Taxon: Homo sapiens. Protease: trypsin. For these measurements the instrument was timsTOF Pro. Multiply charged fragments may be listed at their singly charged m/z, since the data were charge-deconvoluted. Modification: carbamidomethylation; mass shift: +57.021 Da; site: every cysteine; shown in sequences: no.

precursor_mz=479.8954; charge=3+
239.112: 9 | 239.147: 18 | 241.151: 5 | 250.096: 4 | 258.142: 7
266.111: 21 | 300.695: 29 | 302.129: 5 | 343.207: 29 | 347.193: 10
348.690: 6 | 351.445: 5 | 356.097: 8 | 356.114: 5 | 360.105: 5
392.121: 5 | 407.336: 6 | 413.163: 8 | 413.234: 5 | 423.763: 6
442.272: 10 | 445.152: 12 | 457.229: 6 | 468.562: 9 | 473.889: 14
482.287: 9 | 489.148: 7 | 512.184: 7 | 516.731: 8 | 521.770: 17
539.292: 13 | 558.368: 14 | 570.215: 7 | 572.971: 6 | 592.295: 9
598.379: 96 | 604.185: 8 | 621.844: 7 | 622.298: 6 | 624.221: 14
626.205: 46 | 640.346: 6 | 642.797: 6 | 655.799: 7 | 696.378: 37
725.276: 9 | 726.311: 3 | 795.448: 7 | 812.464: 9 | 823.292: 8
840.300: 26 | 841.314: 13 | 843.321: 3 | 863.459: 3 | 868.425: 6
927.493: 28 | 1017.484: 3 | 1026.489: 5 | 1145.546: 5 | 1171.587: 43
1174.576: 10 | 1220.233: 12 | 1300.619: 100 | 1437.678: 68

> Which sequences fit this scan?
HEEDDVDVRPAR
Probability correct: 0.99
Alternative assignments: n/a

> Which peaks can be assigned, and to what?
239.112 → a2
343.207 → y3
348.690 → y6-NH3^2
360.105 → int(EDD)
473.889 → p-H2O^3
482.287 → y4-NH3
489.148 → int(EEDD)
521.770 → y9^2
598.379 → y5
626.205 → b5
696.378 → y6-NH3
725.276 → b6
795.448 → y7-NH3
812.464 → y7
840.300 → b7
927.493 → y8
1171.587 → y10
1300.619 → y11
1437.678 → p

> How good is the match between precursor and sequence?
The error is 0.0 ppm relative to the theoretical m/z of 479.8954.

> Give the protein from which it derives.
Nexilin (NEXN, Q0ZGT2), residues 490 to 501.

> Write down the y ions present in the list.
y3, y5, y7, y8, y9, y10 and y11.

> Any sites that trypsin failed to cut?
Missed sites: 0.